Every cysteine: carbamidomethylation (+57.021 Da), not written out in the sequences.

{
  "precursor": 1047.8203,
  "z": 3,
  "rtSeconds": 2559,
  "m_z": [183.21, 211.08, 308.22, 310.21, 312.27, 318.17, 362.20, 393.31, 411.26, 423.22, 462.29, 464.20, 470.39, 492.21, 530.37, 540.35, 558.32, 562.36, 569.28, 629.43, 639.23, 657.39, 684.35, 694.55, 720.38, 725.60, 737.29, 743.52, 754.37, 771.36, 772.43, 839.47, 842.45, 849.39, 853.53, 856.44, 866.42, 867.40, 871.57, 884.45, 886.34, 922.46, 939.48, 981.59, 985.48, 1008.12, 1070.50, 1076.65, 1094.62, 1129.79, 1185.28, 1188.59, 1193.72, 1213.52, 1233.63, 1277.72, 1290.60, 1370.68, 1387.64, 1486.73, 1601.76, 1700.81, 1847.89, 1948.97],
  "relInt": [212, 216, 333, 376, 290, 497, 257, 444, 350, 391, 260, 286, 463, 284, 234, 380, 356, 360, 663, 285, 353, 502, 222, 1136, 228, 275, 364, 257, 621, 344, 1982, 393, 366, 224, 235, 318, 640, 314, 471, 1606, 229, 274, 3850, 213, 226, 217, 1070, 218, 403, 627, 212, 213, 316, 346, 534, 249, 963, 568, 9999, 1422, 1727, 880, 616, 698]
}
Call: FCDSFNIPIVTFVDVPGYMPGTDQEHR (99%)
Modifications: only the fixed ones | Share of listed intensity explained: 75% | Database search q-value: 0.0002 | Observed mass: 3140.439 Da | Order not shown by the fragments: F1-C2, D3-F5, Q24-E25, H26-R27
Peaks accounted for: b2 308.22 | y2 312.27 | y6++ 393.31 | y8++ 470.39 | b4-H2O 492.21 | y4 569.28 | b5-H2O 639.23 | b5 657.39 | y5 684.35 | y12++ 694.55 | b6-NH3 754.37 | b6 771.36 | y7 842.45 | a7 856.44 | b7-H2O 866.42 | b7 884.45 | y8-NH3 922.46 | y8 939.48 | b8 981.59 | y9 1070.50 | b9 1094.62 | y20++ 1129.79 | b10 1193.72 | y10 1233.63 | b11-NH3 1277.72 | y11 1290.60 | y12-NH3 1370.68 | y12 1387.64 | y13 1486.73 | y14 1601.76 | y15 1700.81 | y16 1847.89 | y17 1948.97

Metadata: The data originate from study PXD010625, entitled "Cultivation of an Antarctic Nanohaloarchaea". Enzyme: trypsin. Mass spectrometer: Orbitrap Fusion Lumos. Fragment tolerance: 0.5 m/z.